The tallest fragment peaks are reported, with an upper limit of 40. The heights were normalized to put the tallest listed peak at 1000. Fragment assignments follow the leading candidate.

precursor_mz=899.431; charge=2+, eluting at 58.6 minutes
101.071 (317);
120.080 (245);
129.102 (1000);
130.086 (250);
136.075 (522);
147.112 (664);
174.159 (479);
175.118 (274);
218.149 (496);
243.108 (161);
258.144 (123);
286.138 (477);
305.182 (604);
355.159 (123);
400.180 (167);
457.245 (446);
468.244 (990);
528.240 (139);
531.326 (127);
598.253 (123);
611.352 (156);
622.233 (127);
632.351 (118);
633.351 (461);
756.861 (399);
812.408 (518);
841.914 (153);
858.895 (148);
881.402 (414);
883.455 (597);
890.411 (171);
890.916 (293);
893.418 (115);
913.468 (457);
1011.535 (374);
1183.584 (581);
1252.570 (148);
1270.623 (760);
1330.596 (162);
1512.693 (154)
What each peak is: 147.112 y1 +K; 218.149 y2 +A; 305.182 y3 +S; 468.244 y4 +Y; 812.408 y8; 883.455 y9 +A; 1011.535 y10 +K; 1183.584 y12 +GD; 1270.623 y13 +S; 1512.693 y15 +NQ; 756.861 y15^2+; 841.914 y17^2+ +GI; 286.138 b3 +DGI; 400.180 b4 +N; 528.240 b5 +Q; 1330.596 b14; 129.102 y1-H2O; 130.086 y1-NH3; 598.253 b6-NH3; 258.144 a3; 890.411 prec-H2O^2+; 890.916 prec-NH3^2+; 243.108 NQ internal; 101.071 immonium Q; 136.075 immonium Y
Best match: DGINQSGDKAGSTVYSAK [0.99]
PTMs: none | Elemental formula: C74H120N22O30 | Intensity explained: 73% | Backbone bonds with an ion: 12 of 17 | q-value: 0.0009 | Protein match: Outer membrane protein U (ompU, P0C6Q6) | Residues: 22-39 | Measured neutral mass: 1796.847 Da | Specificity: one end was not made by the enzyme | Order not shown by the fragments: G2-I3, G7-D8, G11-V14

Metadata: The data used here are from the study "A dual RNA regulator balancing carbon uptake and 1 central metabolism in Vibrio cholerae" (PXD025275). The sample was prepared from Vibrio cholerae O1 biovar El Tor str. N16961. Co-immunoprecipitation proteomics to identify proteins binding the small protein VcdP in Vibrio cholerae. Wild-type cells carrying an empty vector control or a SPA-tagged VcdP over-expression plasmid were pulled down with anti-FLAG antibody, in three replicates each. The sample: material: cell lysate immunoprecipitate; genotype: wild type with empty vector control; treatment: anti-FLAG pull-down; medium: LB; time: mid-log phase. Protease: trypsin. Fragment spectra were generated by HCD and measured on Q Exactive Plus.